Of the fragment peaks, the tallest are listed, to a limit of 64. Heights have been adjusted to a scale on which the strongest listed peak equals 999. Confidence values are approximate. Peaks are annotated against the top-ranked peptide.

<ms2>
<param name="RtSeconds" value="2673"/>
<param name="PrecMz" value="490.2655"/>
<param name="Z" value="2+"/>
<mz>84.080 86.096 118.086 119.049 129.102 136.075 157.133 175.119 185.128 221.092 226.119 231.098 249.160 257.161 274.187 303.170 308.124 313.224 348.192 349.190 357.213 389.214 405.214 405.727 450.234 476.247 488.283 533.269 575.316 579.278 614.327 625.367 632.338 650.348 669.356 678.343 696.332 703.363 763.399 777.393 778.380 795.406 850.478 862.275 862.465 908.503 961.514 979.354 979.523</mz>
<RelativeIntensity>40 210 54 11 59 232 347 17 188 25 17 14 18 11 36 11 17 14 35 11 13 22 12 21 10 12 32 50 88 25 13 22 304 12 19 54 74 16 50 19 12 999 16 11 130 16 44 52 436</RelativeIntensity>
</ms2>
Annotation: {"86.096": "immonium L/I", "118.086": "y1", "136.075": "immonium Y", "157.133": "a2", "185.128": "b2", "221.092": "YG internal", "257.161": "y2-NH3", "274.187": "y2", "308.124": "YGS internal", "348.192": "b3", "389.214": "y3", "405.214": "b4", "488.283": "y4", "575.316": "y5", "614.327": "y6-H2O", "632.338": "y6", "777.393": "y7-H2O", "778.380": "y7-NH3", "795.406": "y7", "979.523": "prec"}
Peptide matches:
* AIYGSVDRV, 99%
Modifications: none; Precursor error: +3.1 ppm; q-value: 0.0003; Protein match: Protein virilizer homolog (VIRMA, Q69YN4); Location: 123-131

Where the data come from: Sample origin: Homo sapiens. The sample: run type: fraction series; strain: SK-N-MC expressing HLA-A*02:01; material: cells; health: Ewing sarcoma; treatment: untreated; extract: HLA class I peptides (bb7.2 immunoprecipitation); fraction: 5. The peptides were not produced by a protease digestion step. Data acquired on Orbitrap Fusion.